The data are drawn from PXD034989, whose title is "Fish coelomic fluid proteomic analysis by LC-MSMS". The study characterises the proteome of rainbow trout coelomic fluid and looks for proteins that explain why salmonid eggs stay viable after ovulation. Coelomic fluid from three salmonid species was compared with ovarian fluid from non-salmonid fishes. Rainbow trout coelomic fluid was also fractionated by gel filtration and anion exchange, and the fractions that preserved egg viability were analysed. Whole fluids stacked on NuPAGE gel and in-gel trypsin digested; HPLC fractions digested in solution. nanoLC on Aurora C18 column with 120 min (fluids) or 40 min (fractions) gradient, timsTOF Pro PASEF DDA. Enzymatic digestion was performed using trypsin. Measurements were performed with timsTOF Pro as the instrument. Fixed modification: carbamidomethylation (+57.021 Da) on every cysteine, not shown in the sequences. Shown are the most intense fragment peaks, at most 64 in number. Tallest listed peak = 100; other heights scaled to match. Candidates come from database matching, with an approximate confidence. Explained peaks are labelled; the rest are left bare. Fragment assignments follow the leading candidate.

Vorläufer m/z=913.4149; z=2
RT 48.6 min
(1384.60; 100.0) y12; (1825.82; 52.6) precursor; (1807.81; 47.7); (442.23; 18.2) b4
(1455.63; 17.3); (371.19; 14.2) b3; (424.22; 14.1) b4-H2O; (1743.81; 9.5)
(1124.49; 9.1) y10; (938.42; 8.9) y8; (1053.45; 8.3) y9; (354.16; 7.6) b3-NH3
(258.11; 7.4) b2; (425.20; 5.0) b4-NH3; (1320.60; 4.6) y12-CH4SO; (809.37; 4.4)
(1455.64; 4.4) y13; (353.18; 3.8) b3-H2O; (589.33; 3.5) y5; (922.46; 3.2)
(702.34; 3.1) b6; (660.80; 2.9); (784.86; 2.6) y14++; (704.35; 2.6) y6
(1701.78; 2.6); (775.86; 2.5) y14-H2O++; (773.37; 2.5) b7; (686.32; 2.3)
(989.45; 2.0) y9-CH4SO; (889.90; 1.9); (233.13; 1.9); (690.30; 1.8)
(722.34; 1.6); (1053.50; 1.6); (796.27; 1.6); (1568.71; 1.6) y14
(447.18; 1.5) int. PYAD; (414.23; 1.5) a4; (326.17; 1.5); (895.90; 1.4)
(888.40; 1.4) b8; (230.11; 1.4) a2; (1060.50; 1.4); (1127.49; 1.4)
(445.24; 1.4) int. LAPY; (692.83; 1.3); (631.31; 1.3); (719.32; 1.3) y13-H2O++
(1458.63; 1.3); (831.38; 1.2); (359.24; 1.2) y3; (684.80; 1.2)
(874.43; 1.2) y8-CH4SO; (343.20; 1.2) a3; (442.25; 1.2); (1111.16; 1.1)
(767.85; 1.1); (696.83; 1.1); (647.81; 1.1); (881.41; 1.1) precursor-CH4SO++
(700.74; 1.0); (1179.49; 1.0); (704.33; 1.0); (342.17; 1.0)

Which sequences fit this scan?
QELAPYADSM[Oxidation]DTEALR
Match probability: 99%

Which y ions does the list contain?
y3, y5, y6, y8, y9, y10, y12, y13 and y14.

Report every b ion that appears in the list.
b2, b3, b4, b6, b7 and b8.